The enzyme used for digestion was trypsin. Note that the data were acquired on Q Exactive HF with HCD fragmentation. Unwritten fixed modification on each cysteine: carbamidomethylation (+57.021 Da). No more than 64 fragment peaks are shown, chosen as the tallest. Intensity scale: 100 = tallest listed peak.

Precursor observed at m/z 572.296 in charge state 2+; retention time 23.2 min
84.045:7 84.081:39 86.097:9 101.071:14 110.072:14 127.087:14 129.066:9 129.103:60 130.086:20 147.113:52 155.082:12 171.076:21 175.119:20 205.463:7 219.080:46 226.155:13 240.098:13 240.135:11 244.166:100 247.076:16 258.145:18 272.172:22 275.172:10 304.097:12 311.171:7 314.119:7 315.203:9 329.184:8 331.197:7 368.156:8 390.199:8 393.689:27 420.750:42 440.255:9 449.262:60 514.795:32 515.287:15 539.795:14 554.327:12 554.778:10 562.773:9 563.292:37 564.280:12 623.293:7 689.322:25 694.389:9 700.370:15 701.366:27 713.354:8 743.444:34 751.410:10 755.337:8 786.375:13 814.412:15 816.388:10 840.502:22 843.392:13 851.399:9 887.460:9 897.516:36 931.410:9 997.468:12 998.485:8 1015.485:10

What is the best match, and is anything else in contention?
{"DMGPPKENKK": "99%"}

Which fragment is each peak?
{"84.045": "immonium E-H2O", "84.081": "immonium K-NH3", "129.103": "y1-H2O", "130.086": "y1-NH3", "147.113": "y1", "219.080": "a2", "247.076": "b2", "304.097": "b3", "420.750": "y7^2+", "440.255": "y8-H2O^2+", "449.262": "y8^2+", "563.292": "prec-H2O^2+", "694.389": "int. PPKENK", "743.444": "y6", "755.337": "b7", "840.502": "y7", "897.516": "y8", "997.468": "b9"}

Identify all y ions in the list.
y1, y6, y7 and y8.

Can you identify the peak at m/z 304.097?
The ion at m/z 304.097 is b3, corresponding to the first 3 residues (DMG), charge 1+.